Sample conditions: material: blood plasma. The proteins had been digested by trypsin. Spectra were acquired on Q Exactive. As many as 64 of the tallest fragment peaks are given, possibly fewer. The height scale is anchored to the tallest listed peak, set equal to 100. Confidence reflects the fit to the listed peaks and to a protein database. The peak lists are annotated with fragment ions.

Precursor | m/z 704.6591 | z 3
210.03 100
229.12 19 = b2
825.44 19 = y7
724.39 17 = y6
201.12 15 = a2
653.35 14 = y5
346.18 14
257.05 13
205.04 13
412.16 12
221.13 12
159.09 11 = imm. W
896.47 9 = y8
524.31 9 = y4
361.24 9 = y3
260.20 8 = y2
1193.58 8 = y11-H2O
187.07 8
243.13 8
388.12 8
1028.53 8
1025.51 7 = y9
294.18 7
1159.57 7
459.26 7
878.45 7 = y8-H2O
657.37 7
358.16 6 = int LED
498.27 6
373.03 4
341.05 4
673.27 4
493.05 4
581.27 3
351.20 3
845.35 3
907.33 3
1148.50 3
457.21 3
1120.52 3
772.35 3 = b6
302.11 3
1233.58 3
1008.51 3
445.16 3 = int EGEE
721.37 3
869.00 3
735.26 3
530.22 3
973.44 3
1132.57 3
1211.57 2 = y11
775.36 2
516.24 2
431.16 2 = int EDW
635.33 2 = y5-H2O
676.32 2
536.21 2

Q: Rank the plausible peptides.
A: VELEDWEGEEATAEYTLK (confidence 0.99)

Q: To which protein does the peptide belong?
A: Fibrinogen alpha chain isoform X1 (fga, A0A1S3SBW9), residues 593 to 610.

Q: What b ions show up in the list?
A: b2 and b6.

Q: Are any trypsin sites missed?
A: None.